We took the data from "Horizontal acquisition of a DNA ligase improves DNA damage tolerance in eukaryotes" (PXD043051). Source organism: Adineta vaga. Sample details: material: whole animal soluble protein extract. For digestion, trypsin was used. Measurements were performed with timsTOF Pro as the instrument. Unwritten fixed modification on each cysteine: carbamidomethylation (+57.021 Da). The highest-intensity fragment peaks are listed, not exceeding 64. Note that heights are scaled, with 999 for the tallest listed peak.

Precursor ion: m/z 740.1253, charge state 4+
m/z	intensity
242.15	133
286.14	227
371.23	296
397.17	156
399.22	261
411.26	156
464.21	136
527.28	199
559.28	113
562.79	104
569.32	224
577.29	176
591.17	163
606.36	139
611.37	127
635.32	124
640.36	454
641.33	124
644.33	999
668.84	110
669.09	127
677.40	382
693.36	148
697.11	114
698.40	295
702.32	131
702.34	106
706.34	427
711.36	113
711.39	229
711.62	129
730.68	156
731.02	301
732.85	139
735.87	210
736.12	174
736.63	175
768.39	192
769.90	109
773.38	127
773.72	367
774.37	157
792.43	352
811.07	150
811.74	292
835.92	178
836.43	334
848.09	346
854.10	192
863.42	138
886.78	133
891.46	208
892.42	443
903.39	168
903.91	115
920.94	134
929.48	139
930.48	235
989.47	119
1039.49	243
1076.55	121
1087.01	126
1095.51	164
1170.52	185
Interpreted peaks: b3 at 286.14, a4 at 371.23, b4 at 399.22, b5 at 527.28, y5 at 606.36, y11-18^2 at 635.32, b6 at 640.36, y11^2 at 644.33, y23^4 at 668.84, y23^4 M+1 at 669.09, y6 at 677.40, y24^4 at 697.11, y25^4 at 711.36, y25^4 M+1 at 711.62, y19^3 at 730.68, y19^3 M+1 at 731.02, parent-17^4 at 735.87, parent-17^4 M+1 at 736.12, b14-17^2 at 769.90, y20^3 at 773.38, y7 at 792.43, y21^3 at 811.07, b15^2 at 835.92, y23^3 at 891.46, y8 at 929.48, y9 at 1076.55, y19-17^2 at 1087.01, y19^2 at 1095.51
Matches:
- N[Deamidated]GLLQIKPNEGDKFDPNFHDALFQAK (very likely, 85%)
- other (long shot, 15%)
Modified residues: deamidation on N1
Intensity explained: 47%
Bonds covered: 13 of 25
Observed mass: 2956.472 Da